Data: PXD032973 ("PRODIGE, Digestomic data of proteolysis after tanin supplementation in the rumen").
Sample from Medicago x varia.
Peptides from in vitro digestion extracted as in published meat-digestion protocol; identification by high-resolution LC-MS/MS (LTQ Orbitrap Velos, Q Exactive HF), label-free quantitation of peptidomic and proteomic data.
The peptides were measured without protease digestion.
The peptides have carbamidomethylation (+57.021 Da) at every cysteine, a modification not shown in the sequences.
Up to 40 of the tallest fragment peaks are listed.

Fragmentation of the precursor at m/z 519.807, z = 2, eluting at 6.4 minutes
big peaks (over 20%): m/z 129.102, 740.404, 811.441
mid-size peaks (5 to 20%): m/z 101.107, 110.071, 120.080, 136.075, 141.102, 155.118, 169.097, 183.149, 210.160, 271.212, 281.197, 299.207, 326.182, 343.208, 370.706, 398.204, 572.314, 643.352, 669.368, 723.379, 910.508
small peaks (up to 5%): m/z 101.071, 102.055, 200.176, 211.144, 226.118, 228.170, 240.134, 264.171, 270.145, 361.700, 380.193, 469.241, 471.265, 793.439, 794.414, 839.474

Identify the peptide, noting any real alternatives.
KVAPATQPRA
Probability correct: 0.99
Next best: -

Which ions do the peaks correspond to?
343.208: y3; 471.265: y4; 572.314: y5; 643.352: y6; 740.404: y7; 370.706: y7(2+); 811.441: y8; 910.508: y9; 228.170: b2; 299.207: b3; 326.182: y3-17; 723.379: y7-17; 361.700: y7-18(2+); 794.414: y8-17; 210.160: b2-18; 211.144: b2-17; 281.197: b3-18; 101.107: a1; 200.176: a2; 271.212: a3; 141.102: int(AP-28); 169.097: int(AP); 226.118: int(QP); 240.134: int(APA); 270.145: int(PAT); 398.204: int(PATQ); 101.071: imm. Q

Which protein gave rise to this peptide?
Photosystem I P700 chlorophyll a apoprotein A1 (psaA, A0A2Z4KH45, Medicago sativa), residues 731 to 740; it is shared, with other genes numbering 6.

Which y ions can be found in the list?
y3, y4, y5, y6, y7, y8 and y9.